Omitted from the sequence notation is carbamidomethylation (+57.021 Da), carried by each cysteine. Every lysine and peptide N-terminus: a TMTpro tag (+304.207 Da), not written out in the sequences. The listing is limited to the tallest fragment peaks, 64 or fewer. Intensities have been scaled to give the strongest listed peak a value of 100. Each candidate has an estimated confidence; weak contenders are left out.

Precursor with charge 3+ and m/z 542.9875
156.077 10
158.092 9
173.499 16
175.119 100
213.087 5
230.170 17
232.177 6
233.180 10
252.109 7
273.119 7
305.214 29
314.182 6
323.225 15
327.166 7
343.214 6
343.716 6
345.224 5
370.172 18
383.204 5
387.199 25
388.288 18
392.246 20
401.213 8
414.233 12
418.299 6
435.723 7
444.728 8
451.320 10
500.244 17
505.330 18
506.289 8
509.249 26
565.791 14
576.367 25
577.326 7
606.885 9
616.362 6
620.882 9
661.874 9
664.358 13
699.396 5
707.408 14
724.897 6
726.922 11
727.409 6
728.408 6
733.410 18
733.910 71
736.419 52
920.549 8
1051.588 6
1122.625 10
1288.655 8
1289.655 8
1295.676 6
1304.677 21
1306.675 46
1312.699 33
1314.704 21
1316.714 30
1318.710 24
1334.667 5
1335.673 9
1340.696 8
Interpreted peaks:
  175.119 y1 +R
  387.199 y3 +PD
  920.549 y5 +TK
  1051.588 y6 +M
  1122.625 y7 +A
  392.246 b1 +S
  505.330 b2 +L
  576.367 b3 +A
  707.408 b4 +M
  620.882 b6++ +TK
  726.922 b8++ +PD
  158.092 y1-NH3
  273.119 y2-NH3
  370.172 y3-NH3
  305.214 whole tag
Proposed sequence: SLAMTKPDR
Estimated confidence: 0.99
Formula: C58[13C]14H125N15[15N]4O20S; Precursor mass error: -0.8 ppm; Bond coverage: 6 of 8; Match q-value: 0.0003; Observed mass: 1625.941 Da; Residues whose order the peaks leave open: T5-K6, P7-D8

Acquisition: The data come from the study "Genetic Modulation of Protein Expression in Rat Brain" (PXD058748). The sample was prepared from Rattus norvegicus. Conditions of this sample: material: whole brain. Protein cleavage by trypsin. The peptide ions were fragmented by HCD; the mass spectrometer was Orbitrap Fusion.